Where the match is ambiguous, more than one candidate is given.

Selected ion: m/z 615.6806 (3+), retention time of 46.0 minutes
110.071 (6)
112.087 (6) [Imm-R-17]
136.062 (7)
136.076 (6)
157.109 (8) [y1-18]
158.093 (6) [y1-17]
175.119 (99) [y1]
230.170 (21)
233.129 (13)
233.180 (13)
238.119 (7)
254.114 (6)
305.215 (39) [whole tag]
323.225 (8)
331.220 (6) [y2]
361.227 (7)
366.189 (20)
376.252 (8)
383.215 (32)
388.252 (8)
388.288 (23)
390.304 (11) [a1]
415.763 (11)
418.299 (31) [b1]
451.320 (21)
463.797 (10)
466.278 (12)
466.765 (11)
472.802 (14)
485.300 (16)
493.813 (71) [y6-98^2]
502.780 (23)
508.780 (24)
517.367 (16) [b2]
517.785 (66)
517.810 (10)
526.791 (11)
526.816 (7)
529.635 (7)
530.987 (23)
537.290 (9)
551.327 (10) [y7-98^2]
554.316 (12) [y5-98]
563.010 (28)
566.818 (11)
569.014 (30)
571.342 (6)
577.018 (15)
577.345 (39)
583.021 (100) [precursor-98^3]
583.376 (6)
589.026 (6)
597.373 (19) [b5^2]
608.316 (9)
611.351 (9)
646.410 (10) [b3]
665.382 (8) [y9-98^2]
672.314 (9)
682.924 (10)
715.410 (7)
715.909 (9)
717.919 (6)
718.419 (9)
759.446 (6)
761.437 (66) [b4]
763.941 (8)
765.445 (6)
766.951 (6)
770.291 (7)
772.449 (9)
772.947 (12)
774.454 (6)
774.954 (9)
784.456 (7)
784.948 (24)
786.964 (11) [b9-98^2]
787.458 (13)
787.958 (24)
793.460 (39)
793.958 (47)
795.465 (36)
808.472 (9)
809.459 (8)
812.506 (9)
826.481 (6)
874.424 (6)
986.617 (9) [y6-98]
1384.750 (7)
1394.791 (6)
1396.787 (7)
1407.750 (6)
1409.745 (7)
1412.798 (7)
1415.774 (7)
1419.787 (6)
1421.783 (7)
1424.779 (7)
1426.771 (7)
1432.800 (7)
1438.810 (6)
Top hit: [TMTpro]-LVEDK[TMTpro]PGS[Phospho]RR, confident
PTMs: a TMTpro tag on the N-terminus, a TMTpro tag on K5 and phosphorylation on S8
Error: +1.8 ppm
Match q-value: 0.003
Source protein: Serine/arginine-rich splicing factor 4 (SRSF4, Q08170)
Protein's organism: Homo sapiens
Observed mass: 1844.020 Da
Residues whose order the peaks leave open: P6-S8

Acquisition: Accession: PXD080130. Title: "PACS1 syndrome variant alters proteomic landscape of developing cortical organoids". The biological material was derived from Homo sapiens. The sample: material: cortical organoids. Protein cleavage by trypsin. Instrument and fragmentation method: Orbitrap Fusion Lumos, HCD.